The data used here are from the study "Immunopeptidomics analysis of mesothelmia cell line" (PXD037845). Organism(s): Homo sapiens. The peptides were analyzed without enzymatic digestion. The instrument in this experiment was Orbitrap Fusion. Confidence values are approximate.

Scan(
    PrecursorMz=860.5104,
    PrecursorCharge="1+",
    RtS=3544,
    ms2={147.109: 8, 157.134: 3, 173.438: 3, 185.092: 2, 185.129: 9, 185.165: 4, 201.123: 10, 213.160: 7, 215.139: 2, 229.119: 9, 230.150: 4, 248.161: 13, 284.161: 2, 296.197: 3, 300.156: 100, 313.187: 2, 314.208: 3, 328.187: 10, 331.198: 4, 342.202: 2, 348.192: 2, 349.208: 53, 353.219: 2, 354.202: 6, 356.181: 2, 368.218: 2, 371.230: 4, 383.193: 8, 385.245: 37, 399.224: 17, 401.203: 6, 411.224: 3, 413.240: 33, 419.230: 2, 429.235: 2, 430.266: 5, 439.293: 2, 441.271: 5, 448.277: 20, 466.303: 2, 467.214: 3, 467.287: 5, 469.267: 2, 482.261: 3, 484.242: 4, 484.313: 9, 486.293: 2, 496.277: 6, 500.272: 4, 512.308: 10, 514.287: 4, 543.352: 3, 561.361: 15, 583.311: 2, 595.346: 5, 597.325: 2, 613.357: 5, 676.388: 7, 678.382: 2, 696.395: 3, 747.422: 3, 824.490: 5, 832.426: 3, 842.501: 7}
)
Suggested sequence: LADLVTTK, 0.99
PTMs: none; Calculated mass: 859.5015 Da; Precursor mass error: +1.9 ppm; Intensity explained: 78%; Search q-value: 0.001; Measured neutral mass: 859.503 Da; Order not fixed by the main ion series: T7-K8
Ions assigned: 248.16 y2, 349.21 y3, 448.28 y4, 561.36 y5, 676.39 y6, 747.42 y7, 185.13 b2, 300.16 b3, 413.24 b4, 512.31 b5, 613.36 b6, 230.15 y2-H2O, 331.20 y3-H2O, 430.27 y4-H2O, 543.35 y5-H2O, 595.35 b6-H2O, 696.40 b7-H2O, 157.13 a2, 385.25 a4, 484.31 a5, 842.50 precursor-H2O, 185.17 int. LV-CO, 201.12 int. VT, 213.16 int. LV, 229.12 int. DL, 296.20 int. LVT-H2O, 314.21 int. LVT, 328.19 int. DLV, 399.22 int. ADLV, 429.24 int. DLVT